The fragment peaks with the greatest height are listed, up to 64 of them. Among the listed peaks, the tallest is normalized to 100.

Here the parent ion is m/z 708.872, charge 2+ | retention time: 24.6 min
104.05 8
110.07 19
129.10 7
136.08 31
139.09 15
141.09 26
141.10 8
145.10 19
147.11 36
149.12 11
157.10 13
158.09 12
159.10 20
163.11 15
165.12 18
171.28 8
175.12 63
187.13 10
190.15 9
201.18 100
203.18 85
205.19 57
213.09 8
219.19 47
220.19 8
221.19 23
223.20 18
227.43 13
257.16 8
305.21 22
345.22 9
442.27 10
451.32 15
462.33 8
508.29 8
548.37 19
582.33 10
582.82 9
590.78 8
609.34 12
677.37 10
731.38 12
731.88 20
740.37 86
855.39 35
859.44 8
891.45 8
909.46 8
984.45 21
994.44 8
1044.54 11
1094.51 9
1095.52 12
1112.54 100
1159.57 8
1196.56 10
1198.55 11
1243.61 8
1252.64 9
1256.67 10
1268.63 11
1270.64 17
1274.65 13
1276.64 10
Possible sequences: {"[iTRAQ8plex]-KEDMTYAVR": "85%", "K[iTRAQ8plex]EDMTYAVR": "10%"}
Molecular formula: C54[13C]7H101N16[15N]O19S; Theoretical neutral mass: 1415.7386 Da; Intensity explained: 22%; Bond coverage: 6 of 8; Measured neutral mass: 1415.729 Da; Order taken from the database: E2-D3, A7-V8
Peaks accounted for under the best match: 104.05 [immonium M], 136.08 [immonium Y], 158.09 [y1-NH3], 175.12 [y1], 257.16 [y2-NH3], 345.22 [y3], 508.29 [y4], 609.34 [y5], 677.37 [b3], 740.37 [y6], 891.45 [b5-H2O], 909.46 [b5], 984.45 [y8]

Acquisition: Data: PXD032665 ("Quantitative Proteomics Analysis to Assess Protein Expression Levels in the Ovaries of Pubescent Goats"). Taxonomy: Capra hircus. Conditions of this sample: strain: Anhui white goat; material: ovary; itraq mix: prepubertal and pubertal ovaries. The digesting enzyme was trypsin. Acquisition instrument: Q Exactive HF.